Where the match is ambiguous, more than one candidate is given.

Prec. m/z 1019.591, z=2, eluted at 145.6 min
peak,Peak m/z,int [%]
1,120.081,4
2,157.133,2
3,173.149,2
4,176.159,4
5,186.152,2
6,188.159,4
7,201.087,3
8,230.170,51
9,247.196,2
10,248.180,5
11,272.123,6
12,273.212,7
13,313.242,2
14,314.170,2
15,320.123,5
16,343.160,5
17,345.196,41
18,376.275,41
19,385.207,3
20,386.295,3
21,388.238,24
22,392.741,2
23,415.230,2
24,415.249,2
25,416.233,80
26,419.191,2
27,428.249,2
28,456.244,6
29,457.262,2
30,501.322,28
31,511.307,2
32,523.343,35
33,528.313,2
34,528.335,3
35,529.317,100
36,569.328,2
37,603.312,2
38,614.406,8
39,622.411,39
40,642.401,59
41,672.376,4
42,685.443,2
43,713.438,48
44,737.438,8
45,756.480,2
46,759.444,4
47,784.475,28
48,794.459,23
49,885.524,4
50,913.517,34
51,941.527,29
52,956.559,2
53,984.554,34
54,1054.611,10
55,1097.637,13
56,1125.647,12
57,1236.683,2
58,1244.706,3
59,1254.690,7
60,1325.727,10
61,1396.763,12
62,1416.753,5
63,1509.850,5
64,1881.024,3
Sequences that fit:
  (+229.16)-DAIIAAEAIFGDVFK(+229.16)	0.90
Bonds covered: 14 of 14 | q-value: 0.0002 | Protein: GXIVsPLA2, isoform A (GXIVsPLA2, Q9VUV6) | Position in protein: 33-47 | Order not shown by the fragments: none
Fragment annotation: [(376.275, "y1+"), (523.343, "y2+"), (622.411, "y3+"), (737.438, "y4+"), (794.459, "y5+"), (941.527, "y6+"), (1054.611, "y7+"), (1125.647, "y8+"), (1254.690, "y9+"), (1325.727, "y10+"), (1396.763, "y11+"), (1509.850, "y12+"), (345.196, "b1+"), (416.233, "b2+"), (529.317, "b3+"), (642.401, "b4+"), (713.438, "b5+"), (784.475, "b6+"), (913.517, "b7+"), (984.554, "b8+"), (1097.637, "b9+"), (1244.706, "b10+"), (1416.753, "b12+"), (1236.683, "y9-H2O+"), (511.307, "b3-H2O+"), (388.238, "a2+"), (501.322, "a3+"), (614.406, "a4+"), (685.443, "a5+"), (756.480, "a6+"), (885.524, "a7+"), (956.559, "a8+"), (201.087, "int AE"), (272.123, "int AAE"), (314.170, "int EAI"), (320.123, "int FGD"), (343.160, "int AAEA"), (385.207, "int IAAE"), (419.191, "int FGDV"), (120.081, "Imm-F"), (230.170, "intact tag")]

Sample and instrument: The biological source of the sample is Drosophila melanogaster. Experimental condition: run type: fraction series; strain: w1118; material: thorax (skeletal muscle), male; mixed conditions: age 1 week and 8 weeks; fraction: 2. Digestion was done with trypsin. Instrument used: Orbitrap Fusion. Fragmentation used: HCD.